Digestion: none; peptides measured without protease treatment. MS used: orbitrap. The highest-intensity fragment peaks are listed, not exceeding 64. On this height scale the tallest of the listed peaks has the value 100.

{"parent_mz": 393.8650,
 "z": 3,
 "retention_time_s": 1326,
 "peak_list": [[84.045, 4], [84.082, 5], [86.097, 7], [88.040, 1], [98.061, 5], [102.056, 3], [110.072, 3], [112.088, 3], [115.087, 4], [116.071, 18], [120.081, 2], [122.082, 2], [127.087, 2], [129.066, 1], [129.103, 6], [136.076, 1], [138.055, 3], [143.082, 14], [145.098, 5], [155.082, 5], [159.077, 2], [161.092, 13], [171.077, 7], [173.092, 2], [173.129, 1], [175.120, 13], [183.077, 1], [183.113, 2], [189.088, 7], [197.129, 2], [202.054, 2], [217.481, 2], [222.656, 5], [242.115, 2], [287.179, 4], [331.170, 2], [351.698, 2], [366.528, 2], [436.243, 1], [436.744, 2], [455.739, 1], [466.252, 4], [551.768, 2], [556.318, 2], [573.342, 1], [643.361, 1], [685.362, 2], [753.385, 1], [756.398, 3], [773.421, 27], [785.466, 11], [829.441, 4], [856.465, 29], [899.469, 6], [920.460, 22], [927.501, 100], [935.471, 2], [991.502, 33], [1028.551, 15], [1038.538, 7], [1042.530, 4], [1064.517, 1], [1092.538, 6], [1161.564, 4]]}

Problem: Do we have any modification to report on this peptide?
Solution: Yes, specifically oxidation on M4.

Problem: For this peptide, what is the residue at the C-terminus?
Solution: That is arginine (R).

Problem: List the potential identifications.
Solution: STAM[Oxidation]AEEIRR
Reliability: very strong
Close rivals: none found

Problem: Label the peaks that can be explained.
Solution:
y1 175.120
y3^2+ 222.656
y4 573.342
y4^2+ 287.179
y5^2+ 351.698
y6 773.421
y7 920.460
y8 991.502
y8^3+ 331.170
y9 1092.538
b2 189.088
y4-NH3 556.318
y5-NH3 685.362
y6-NH3 756.398
y7-CH4SO 856.465
y8-CH4SO 927.501
y9-CH4SO 1028.551
b2-H2O 171.077
b3-H2O 242.115
a2 161.092
E-H2O immonium 84.045
L/I immonium 86.097
E immonium 102.056
R-NH3 immonium 112.088